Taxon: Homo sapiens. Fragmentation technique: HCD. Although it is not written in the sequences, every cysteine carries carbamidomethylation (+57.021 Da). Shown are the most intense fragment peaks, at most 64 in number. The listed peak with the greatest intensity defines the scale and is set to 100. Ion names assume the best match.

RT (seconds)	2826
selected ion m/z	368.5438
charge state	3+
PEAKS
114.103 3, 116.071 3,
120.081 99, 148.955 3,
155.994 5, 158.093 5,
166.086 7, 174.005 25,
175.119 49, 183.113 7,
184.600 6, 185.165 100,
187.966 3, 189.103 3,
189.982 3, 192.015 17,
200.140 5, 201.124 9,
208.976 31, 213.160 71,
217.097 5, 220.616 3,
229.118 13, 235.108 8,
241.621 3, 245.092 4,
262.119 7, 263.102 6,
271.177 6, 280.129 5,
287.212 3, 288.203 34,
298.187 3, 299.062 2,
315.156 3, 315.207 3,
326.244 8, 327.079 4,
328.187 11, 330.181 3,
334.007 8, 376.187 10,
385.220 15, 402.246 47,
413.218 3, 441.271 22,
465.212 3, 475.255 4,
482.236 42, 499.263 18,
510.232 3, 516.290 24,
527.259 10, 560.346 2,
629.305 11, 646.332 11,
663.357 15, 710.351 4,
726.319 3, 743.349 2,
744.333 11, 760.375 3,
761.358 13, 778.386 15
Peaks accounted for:
imm(F) 120.081
y1-NH3 158.093
y1 175.119
a2 185.165
internal-LD-CO 201.124
b2 213.160
internal-LD 229.118
internal-DF-CO 235.108
internal-FN 262.119
internal-DF 263.102
y2-NH3 271.177
y2 288.203
b3 326.244
internal-VLD 328.187
internal-LDF 376.187
y3-NH3 385.220
y3 402.246
b4 441.271
internal-VLDF 475.255
y4-NH3 499.263
y4 516.290
y5-NH3 646.332
y5 663.357
y6-H2O 760.375
y6-NH3 761.358
y6 778.386
Likeliest peptide: LVLDFNNIR 90%
PTMs: none
Elemental formula: C50H82N14O14
Calculated monoisotopic mass: 1102.6135 Da
Bonds covered: 7 of 8
Protein: Dickkopf-related protein 4 (DKK4, Q9UBT3)
Location: 19-27
Residues the ladder does not order: L1-V2